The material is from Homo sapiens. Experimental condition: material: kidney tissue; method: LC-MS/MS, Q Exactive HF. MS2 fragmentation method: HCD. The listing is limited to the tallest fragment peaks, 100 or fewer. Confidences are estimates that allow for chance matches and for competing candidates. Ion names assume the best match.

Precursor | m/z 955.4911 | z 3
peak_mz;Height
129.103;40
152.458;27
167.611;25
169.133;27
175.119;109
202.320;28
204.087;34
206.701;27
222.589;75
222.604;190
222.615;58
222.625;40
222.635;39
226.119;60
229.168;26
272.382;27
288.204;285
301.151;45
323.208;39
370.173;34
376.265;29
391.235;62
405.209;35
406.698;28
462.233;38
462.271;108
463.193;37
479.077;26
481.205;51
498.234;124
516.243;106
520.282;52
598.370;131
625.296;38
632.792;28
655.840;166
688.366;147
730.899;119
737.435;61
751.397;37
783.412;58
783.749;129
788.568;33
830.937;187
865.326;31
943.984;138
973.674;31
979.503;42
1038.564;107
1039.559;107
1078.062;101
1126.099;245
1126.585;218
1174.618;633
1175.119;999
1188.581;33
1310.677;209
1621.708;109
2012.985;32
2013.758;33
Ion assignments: [(175.119, "y1"), (226.119, "b3-H2O"), (301.151, "b4"), (370.173, "b5-H2O"), (391.235, "int. PPPV"), (462.271, "int. PPPVA"), (498.234, "b6-H2O"), (516.243, "b6"), (520.282, "y9(2+)"), (598.370, "y5"), (655.840, "y12(2+)"), (830.937, "y16(2+)"), (943.984, "y18(2+)"), (979.503, "y19(2+)"), (1039.559, "y9"), (1126.099, "y22(2+)"), (1126.585, "y10"), (1174.618, "y23(2+)"), (1175.119, "y23(2+)+i"), (1310.677, "y12")]
Proposed peptides:
1. GSVGSQPPPVAPEPGPVPSSPSQEPPTKR with an M+1 precursor - strong
Formula: C125H199N35O42; Monoisotopic mass: 2862.4512 Da; Matched intensity: 62%; Cleavages seen: 11 of 28; Protein match: UBX domain-containing protein 1 (UBXN1, Q04323); Location: 181-209; Neutral mass: 2863.451 Da (M+1 peak)